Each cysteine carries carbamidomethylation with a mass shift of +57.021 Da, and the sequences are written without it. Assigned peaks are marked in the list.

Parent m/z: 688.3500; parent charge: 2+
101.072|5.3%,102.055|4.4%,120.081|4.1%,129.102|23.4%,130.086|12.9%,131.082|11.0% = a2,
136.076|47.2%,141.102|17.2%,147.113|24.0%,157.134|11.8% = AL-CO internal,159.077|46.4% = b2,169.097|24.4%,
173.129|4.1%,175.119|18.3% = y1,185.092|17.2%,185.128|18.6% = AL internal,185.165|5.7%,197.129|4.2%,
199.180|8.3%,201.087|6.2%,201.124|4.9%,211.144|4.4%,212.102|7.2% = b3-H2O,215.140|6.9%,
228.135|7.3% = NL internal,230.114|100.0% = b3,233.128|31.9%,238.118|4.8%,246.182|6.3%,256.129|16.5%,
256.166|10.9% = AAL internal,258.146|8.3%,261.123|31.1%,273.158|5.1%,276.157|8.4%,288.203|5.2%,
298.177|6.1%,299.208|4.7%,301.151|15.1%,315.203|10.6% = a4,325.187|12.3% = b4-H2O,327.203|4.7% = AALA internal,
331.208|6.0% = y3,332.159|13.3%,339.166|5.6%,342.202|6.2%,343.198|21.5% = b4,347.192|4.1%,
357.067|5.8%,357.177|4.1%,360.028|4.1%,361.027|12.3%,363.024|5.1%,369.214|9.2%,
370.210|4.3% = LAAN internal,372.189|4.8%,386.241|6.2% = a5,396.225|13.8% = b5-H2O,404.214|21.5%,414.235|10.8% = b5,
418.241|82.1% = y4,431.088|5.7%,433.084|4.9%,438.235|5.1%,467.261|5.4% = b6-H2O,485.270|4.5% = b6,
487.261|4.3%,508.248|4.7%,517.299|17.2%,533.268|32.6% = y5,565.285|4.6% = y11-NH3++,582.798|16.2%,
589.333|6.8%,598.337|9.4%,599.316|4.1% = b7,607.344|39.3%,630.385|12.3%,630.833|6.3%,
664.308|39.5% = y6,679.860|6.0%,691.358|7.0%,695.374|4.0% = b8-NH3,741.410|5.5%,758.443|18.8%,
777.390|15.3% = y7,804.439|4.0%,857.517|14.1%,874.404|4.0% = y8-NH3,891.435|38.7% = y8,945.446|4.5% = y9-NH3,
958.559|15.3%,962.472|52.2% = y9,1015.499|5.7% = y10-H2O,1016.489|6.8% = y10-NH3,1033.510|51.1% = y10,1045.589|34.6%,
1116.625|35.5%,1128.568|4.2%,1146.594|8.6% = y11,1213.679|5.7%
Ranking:
1. SAALAANLMN[Deamidated]SGVR, 0.99
Precursor error: -5.2 ppm
Explained intensity: 48%
Protein: 15-hydroxyprostaglandin dehydrogenase [NAD(+)] (HPGD, P15428)
Residues: 164-177
Species: Homo sapiens
Observed mass: 1374.685 Da

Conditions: Sampled organism(s): Homo sapiens. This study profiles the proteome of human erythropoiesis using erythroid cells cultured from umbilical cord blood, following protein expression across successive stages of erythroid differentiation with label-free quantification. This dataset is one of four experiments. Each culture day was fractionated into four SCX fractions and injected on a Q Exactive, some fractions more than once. Recorded for this sample: material: erythroid cells differentiated from umbilical cord blood; fraction: SCX fraction 4; method: label-free, Q Exactive. Peptides were produced with trypsin as the protease. Fragmentation type: HCD.